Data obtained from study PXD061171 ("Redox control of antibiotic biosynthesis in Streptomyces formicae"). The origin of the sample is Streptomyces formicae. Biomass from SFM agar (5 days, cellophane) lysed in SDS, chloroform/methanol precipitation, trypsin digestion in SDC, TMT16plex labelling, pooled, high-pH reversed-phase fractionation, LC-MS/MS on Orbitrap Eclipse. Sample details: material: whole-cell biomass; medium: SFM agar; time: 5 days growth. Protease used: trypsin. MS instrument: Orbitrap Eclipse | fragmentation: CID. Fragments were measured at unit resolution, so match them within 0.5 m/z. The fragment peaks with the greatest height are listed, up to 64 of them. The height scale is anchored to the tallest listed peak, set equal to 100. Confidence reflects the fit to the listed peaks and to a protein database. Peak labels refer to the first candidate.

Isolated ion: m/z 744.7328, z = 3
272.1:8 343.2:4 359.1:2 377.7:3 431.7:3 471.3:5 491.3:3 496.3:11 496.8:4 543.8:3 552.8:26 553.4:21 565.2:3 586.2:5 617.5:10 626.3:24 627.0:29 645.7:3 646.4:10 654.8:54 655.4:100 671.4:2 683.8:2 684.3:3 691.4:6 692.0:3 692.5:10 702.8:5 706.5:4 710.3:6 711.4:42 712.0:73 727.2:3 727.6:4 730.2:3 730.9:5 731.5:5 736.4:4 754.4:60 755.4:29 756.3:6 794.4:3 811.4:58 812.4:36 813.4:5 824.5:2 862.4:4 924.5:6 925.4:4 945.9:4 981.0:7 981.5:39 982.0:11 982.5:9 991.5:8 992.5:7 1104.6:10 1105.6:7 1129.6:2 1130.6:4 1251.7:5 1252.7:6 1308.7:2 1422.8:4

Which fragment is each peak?
272.1: y2 +PR
343.2: y3 +A
471.3: y4 +Q
586.2: y5 +D
754.4: y7 +PA
377.7: y7(2+)
811.4: y8 +G
924.5: y9 +L
981.5: y10 +G
491.3: y10(2+)
862.4: b5
991.5: b6 +E
496.3: b6(2+)
1104.6: b7 +L
552.8: b7(2+)
1251.7: b8 +F
626.3: b8(2+)
1308.7: b9 +G
654.8: b9(2+)
711.4: b10(2+) +L
981.0: b16(2+)
736.4: y7-H2O
794.4: y8-NH3
730.9: b11-H2O(2+)
755.4: y7 13C
812.4: y8 13C
925.4: y9 13C
992.5: b6 13C
1105.6: b7 13C

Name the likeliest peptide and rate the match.
1. (+304.21)-SLDEIELFGLGPADQAPR (confidence 0.99)

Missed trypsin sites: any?
None.

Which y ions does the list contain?
y2, y3, y4, y5, y7, y8, y9 and y10.

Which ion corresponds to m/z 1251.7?
The ion b8 accounts for m/z 1251.7: the first 8 residues (SLDEIELF), charge 1+.